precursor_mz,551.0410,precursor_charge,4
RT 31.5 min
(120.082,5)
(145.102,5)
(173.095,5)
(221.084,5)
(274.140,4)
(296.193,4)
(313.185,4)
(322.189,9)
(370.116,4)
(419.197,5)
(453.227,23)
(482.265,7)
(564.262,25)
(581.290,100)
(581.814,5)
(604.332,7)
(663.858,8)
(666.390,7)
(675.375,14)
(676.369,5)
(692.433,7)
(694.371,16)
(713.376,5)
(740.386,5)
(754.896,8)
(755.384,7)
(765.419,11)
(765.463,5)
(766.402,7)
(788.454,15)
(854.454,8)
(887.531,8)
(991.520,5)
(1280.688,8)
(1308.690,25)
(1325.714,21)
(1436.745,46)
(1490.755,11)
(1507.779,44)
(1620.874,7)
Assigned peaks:
322.189,y2 +FR
453.227,y3 +M
581.290,y4 +Q
694.371,y5 +L
765.419,y6 +A
419.197,b3 +FDR
854.454,b7
991.520,b8 +H
1308.690,b11 +LGF
1436.745,b12 +Q
1507.779,b13 +A
1620.874,b14 +L
564.262,y4-NH3
1490.755,b13-NH3
1280.688,a11
120.082,immonium F
Candidate: FDRPPQLHLGFQALQMFR
How sure: 0.99
Mods: none; Molecular formula: C102H153N29O24S; Matched intensity: 67%; Neutral mass: 2200.135 Da

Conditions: Conditions of this sample: organism: Schwanniomyces etchellsii; strain: CECT 11406; material: yeast cells. Proteolysis: trypsin. The instrument was TripleTOF 6600+.